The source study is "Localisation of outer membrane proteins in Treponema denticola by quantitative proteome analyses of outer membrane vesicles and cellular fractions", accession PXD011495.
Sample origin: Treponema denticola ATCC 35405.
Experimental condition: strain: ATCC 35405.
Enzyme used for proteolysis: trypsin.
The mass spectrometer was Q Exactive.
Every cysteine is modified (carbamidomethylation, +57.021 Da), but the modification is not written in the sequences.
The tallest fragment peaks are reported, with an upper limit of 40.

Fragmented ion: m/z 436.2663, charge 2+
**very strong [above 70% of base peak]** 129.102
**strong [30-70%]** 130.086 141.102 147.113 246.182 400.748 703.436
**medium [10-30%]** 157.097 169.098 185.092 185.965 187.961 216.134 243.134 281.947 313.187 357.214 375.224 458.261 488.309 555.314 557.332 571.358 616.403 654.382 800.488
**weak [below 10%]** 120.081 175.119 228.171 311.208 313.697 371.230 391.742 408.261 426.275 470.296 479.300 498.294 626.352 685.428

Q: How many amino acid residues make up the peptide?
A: A total of 8 residues.

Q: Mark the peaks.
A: 147.113 y1 +K | 246.182 y2 +V | 375.224 y3 +E | 488.309 y4 +L | 616.403 y5 +K | 703.436 y6 +S | 800.488 y7 +P | 400.748 y7^2+ | 169.098 b2 +AP | 626.352 b6 | 129.102 y1-H2O | 130.086 y1-NH3 | 228.171 y2-H2O | 357.214 y3-H2O | 470.296 y4-H2O | 685.428 y6-H2O | 391.742 y7-H2O^2+ | 479.300 b5-H2O | 141.102 a2 | 157.097 internal-PS-CO | 185.092 internal-PS | 216.134 internal-SK | 243.134 internal-LE | 313.187 internal-PSK | 371.230 internal-KLE | 426.275 internal-PSKL | 458.261 internal-SKLE | 555.314 internal-PSKLE | 654.382 internal-PSKLEV

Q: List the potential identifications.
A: APSKLEVK
Confidence in the match: very high

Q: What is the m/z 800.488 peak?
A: m/z 800.488, ion y7, the last 7 residues (PSKLEVK), charge 1+.

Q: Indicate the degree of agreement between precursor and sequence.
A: Calculated m/z: 436.2660; error: +0.7 ppm.

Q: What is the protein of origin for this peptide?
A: Pyridine nucleotide-disulphide oxidoreductase family protein (TDE_1594, Q73MB5), residues 415 to 422.

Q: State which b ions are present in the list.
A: b2 and b6.